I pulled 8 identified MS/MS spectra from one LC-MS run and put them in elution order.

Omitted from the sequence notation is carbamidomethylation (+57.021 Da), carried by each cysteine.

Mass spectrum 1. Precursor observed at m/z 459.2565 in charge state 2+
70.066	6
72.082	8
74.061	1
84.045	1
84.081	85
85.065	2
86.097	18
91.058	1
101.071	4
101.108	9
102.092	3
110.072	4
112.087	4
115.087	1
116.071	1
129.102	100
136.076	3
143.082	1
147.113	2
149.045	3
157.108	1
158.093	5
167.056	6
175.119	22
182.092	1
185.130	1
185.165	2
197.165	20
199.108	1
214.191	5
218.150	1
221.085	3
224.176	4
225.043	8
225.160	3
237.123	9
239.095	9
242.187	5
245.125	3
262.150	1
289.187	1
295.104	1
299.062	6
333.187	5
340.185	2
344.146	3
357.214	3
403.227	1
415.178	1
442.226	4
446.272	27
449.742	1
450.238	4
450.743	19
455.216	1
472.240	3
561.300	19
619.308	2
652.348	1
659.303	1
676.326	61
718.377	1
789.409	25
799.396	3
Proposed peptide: KIDDLASR
Probability correct: 99%
Competing matches: n/a
Formula: C38H68N12O14; Explained intensity: 59%; Protein match: Dihydrolipoamide acetyltransferase component of pyruvate dehydrogenase complex (sucB, Q0RFF3); Position in protein: 388-395; Neutral mass: 916.498 Da
Annotated peaks: 84.081 is immonium K-NH3 | 676.326 is y6 | 446.272 is y4 | 789.409 is y7 | 175.119 is y1 | 450.743 is precursor-NH3²⁺ | 561.300 is y5 | 86.097 is immonium L/I | 101.108 is a1 | 333.187 is y3 | 158.093 is y1-NH3 | 214.191 is a2 | 242.187 is b2 | 112.087 is immonium R-NH3 | 224.176 is b2-H2O | 245.125 is y2-NH3 | 225.160 is b2-NH3 | 357.214 is b3 | 344.146 is int IDD | 472.240 is b4 | 340.185 is b3-NH3 | 455.216 is b4-NH3 | 262.150 is y2 | 157.108 is y1-H2O | 185.130 is int LA | 659.303 is y6-NH3

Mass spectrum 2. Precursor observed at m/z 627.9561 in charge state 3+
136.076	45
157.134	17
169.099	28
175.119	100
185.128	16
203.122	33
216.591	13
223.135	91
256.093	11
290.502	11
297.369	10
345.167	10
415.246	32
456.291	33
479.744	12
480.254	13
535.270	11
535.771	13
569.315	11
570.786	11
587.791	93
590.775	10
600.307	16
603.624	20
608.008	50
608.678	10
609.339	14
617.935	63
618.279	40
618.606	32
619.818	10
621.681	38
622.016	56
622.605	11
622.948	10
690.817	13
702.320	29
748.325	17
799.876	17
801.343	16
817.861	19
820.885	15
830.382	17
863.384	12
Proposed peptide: MVRDAEQYAEEDRNR
Probability correct: 99%
Competing matches: n/a
Formula: C75H120N26O29S; Explained intensity: 35%; Protein match: Chaperone protein DnaK (dnaK, Q0RBC4); Position in protein: 488-502; Neutral mass: 1880.846 Da
Annotated peaks: 175.119 is y1 | 223.135 is y3²⁺ | 136.076 is immonium Y | 203.122 is a2 | 702.320 is b6 | 817.861 is y13-NH3²⁺ | 748.325 is y12²⁺ | 830.382 is b7 | 801.343 is y6-NH3 | 690.817 is y11²⁺ | 590.775 is y9²⁺ | 345.167 is y5²⁺

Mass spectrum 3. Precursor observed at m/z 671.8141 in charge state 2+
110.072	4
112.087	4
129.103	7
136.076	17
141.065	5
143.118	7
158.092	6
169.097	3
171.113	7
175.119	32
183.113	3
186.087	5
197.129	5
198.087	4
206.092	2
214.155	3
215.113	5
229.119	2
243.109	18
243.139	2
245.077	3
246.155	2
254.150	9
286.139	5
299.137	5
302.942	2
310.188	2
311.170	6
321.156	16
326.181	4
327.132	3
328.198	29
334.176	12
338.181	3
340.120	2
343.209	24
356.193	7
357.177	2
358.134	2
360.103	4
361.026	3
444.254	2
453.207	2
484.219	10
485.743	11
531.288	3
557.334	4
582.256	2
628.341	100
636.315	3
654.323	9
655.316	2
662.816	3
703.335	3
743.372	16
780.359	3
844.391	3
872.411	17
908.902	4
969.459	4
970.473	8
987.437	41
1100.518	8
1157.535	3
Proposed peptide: GGAGLDEDPSTPAR
Probability correct: 99%
Competing matches: n/a
Formula: C54H87N17O23; Explained intensity: 67%; Protein match: Aldoketoreductase (FRAAL5526, Q0REF1); Position in protein: 240-253; Neutral mass: 1341.614 Da
Annotated peaks: 628.341 is y6 | 987.437 is y9 | 175.119 is y1 | 328.198 is a5 | 343.209 is y3 | 243.109 is b4 | 872.411 is y8 | 743.372 is y7 | 1100.518 is y10 | 143.118 is int GL-CO | 356.193 is b5 | 171.113 is int GL | 158.092 is a3 | 215.113 is a4 | 186.087 is b3 | 286.139 is int GLD | 326.181 is y3-NH3 | 112.087 is immonium R-NH3 | 360.103 is int DED | 662.816 is precursor-H2O²⁺ | 169.097 is int PA | 1157.535 is y11 | 245.077 is int DE | 338.181 is b5-H2O | 531.288 is y5 | 444.254 is y4 | 229.119 is int LD | 357.177 is int AGLD | 453.207 is b6-H2O | 246.155 is y2 | 582.256 is b7-H2O

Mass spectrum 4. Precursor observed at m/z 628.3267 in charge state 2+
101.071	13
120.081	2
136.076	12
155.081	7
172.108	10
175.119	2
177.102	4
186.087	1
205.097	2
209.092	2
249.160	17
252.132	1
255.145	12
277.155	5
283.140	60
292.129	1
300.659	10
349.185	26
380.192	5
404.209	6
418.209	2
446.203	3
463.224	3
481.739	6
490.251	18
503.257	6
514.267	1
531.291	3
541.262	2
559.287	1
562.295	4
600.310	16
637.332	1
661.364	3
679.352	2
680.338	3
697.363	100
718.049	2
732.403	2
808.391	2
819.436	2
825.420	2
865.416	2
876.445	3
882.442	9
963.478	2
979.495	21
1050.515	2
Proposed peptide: YLPGQPPPSGSR
Probability correct: 99%
Competing matches: n/a
Formula: C56H86N16O17; Explained intensity: 85%; Protein match: Potassium channel beta chain (FRAAL5130, Q0RFH3); Position in protein: 217-228; Neutral mass: 1254.639 Da
Annotated peaks: 697.363 is y7 | 283.140 is int PGQ | 349.185 is y7²⁺ | 979.495 is y10 | 490.251 is y10²⁺ | 249.160 is a2 | 600.310 is y6 | 101.071 is immonium Q | 136.076 is immonium Y | 300.659 is y6²⁺ | 882.442 is y9 | 155.081 is int PG | 404.209 is y8-H2O²⁺ | 503.257 is y5 | 481.739 is y10-NH3²⁺ | 277.155 is b2 | 380.192 is int PGQP | 680.338 is y7-NH3 | 531.291 is a5 | 825.420 is y8 | 679.352 is y7-H2O | 808.391 is y8-NH3 | 175.119 is y1 | 865.416 is y9-NH3 | 186.087 is int GQ | 559.287 is b5

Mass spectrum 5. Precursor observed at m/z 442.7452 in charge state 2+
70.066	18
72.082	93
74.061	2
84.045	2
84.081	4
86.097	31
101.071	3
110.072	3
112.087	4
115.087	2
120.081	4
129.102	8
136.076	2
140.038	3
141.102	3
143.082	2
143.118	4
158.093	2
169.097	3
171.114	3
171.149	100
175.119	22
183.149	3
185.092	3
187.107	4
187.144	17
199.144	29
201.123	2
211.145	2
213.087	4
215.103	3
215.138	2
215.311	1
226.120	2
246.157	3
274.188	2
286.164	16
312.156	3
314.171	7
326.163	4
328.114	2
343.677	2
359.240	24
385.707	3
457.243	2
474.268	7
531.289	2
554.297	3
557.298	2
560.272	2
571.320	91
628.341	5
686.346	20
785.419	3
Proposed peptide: VVDPDLAR
Probability correct: 99%
Competing matches: n/a
Formula: C38H65N11O13; Explained intensity: 83%; Protein match: Uncharacterized protein (FRAAL0457, Q0RTG6); Position in protein: 237-244; Neutral mass: 883.476 Da
Annotated peaks: 171.149 is a2 | 72.082 is immonium V | 571.320 is y5 | 86.097 is immonium L/I | 199.144 is b2 | 359.240 is y3 | 175.119 is y1 | 686.346 is y6 | 70.066 is immonium P | 286.164 is y5²⁺ | 474.268 is y4 | 314.171 is b3 | 213.087 is int DP | 187.107 is int VD-CO | 112.087 is immonium R-NH3 | 185.092 is int DP-CO | 554.297 is y5-NH3 | 246.157 is y2 | 312.156 is int VDP | 785.419 is y7 | 215.103 is int VD | 343.677 is y6²⁺ | 328.114 is int DPD | 457.243 is y4-NH3 | 158.093 is y1-NH3

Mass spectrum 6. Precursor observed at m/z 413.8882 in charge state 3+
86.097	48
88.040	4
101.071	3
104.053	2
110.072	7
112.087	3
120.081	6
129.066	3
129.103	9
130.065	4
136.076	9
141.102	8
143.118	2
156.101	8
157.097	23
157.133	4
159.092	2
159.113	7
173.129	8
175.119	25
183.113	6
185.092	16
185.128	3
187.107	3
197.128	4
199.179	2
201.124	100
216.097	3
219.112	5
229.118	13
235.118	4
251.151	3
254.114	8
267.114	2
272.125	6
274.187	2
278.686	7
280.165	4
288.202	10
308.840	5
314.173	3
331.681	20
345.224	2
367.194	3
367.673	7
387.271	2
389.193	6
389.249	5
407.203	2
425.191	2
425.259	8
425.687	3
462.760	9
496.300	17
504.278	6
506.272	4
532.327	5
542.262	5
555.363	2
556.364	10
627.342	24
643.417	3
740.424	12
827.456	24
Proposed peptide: DISPSLMAHLR
Probability correct: 99%
Competing matches: n/a
Formula: C53H90N16O16S; Explained intensity: 66%; Protein match: UPF0182 protein FRAAL6027 (FRAAL6027, Q0RD23); Position in protein: 670-680; Neutral mass: 1238.643 Da
Annotated peaks: 201.124 is a2 | 86.097 is immonium L/I | 175.119 is y1 | 827.456 is y7 | 627.342 is y5 | 157.097 is int SP-CO | 496.300 is y4 | 185.092 is int SP | 229.118 is b2 | 740.424 is y6 | 288.202 is y2 | 462.760 is y8²⁺ | 254.114 is int SPS-H2O | 425.259 is y3 | 110.072 is immonium H | 272.125 is int SPS | 308.840 is y8³⁺ | 506.272 is y9²⁺ | 88.040 is a1 | 314.173 is y5²⁺ | 251.151 is int HL | 112.087 is immonium R-NH3 | 104.053 is immonium M

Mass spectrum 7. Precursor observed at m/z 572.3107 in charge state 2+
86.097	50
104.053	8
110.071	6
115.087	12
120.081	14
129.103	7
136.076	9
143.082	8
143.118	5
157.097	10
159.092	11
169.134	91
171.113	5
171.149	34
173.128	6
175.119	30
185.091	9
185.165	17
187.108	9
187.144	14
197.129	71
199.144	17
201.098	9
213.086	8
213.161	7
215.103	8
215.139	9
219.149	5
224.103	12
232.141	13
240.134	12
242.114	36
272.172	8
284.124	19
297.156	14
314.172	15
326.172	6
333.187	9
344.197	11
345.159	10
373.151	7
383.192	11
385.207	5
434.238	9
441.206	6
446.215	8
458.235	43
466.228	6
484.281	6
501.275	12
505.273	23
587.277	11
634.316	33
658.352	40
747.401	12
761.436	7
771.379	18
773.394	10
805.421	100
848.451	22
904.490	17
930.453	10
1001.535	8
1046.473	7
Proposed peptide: AAPVFSLPEGR
Probability correct: 99%
Competing matches: n/a
Formula: C52H82N14O15; Explained intensity: 36%; Protein match: Transcriptional regulator (GntR-family) (FRAAL4852, Q0RG96); Position in protein: 2-12; Neutral mass: 1142.607 Da
Annotated peaks: 805.421 is y7 | 86.097 is immonium L/I | 458.235 is y4 | 658.352 is y6 | 175.119 is y1 | 284.124 is int PEG | 904.490 is y8 | 120.081 is immonium F | 232.141 is y2 | 501.275 is y9²⁺ | 115.087 is a2 | 240.134 is b3 | 344.197 is int PVF | 143.082 is b2 | 1001.535 is y9 | 441.206 is y4-NH3

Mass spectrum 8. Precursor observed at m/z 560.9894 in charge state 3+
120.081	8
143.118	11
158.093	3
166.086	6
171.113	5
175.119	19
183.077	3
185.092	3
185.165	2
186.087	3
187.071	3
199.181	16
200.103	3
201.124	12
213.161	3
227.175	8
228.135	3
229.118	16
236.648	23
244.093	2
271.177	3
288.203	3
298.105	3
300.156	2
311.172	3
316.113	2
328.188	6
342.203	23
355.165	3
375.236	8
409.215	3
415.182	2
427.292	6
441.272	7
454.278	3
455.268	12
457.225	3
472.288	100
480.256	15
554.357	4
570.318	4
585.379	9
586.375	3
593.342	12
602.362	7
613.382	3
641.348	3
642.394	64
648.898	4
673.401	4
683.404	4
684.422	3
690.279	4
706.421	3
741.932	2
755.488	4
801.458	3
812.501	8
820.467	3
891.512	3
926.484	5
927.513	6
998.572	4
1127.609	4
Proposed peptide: ILDIVEADGLGLPSLR
Probability correct: 98%
Competing matches: n/a
Formula: C75H129N19O24; Explained intensity: 72%; Protein match: O-succinylbenzoate--CoA ligase (OSB-CoA synthetase) (O-succinylbenzoyl-CoA synthetase) (FRAAL1950, Q0RPD3); Position in protein: 245-260; Neutral mass: 1679.946 Da
Annotated peaks: 472.288 is y4 | 642.394 is y6 | 236.648 is y4²⁺ | 342.203 is b3 | 175.119 is y1 | 199.181 is a2 | 229.118 is int LD | 201.124 is int SL | 143.118 is int GL-CO | 812.501 is y8 | 227.175 is b2 | 375.236 is y3 | 441.272 is int LDIV | 328.188 is int DIV | 926.484 is b9 | 171.113 is int GL | 998.572 is y10 | 554.357 is b5 | 683.404 is b6 | 1127.609 is y11 | 454.278 is y4-H2O | 158.093 is y1-NH3 | 298.105 is int EAD-H2O | 187.071 is int AD | 213.161 is int IV | 288.203 is y2 | 185.092 is int PS | 271.177 is y2-NH3 | 228.135 is y4-NH3²⁺ | 185.165 is int IV-CO | 300.156 is int VEA | 244.093 is int ADG | 415.182 is int VEAD | 316.113 is int EAD

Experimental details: The sample was sourced from Frankia alni ACN14a. Sample conditions: strain: ACN14a. Proteolysis: trypsin. Run on Q Exactive.